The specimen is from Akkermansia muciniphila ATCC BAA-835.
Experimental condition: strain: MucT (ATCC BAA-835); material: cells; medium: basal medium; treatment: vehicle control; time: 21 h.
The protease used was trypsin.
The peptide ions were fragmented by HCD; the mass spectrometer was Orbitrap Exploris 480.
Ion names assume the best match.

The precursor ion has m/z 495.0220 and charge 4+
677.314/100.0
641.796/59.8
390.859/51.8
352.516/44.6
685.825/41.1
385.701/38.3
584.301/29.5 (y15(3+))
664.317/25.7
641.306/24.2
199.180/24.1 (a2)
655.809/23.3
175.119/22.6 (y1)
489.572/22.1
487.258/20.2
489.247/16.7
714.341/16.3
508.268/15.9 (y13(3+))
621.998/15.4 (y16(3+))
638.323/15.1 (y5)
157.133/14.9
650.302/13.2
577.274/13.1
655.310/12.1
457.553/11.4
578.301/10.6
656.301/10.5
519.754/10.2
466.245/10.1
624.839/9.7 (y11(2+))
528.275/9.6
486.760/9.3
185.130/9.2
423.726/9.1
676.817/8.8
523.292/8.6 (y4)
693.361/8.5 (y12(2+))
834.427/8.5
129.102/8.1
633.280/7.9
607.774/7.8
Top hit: LLLDHHANPSLKDKYGR
Probability: 0.99
Alternatives: none close
Modified residues: none
Elemental formula: C88H141N27O25
Theoretical neutral mass: 1976.0592 Da
Explained intensity: 18%
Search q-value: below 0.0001
Protein: Ankyrin (Amuc_1548, B2ULI2)
Residues: 402-418
Observed mass: 1976.059 Da
Order not shown by the fragments: L3-D4, A7-K12, K14-G16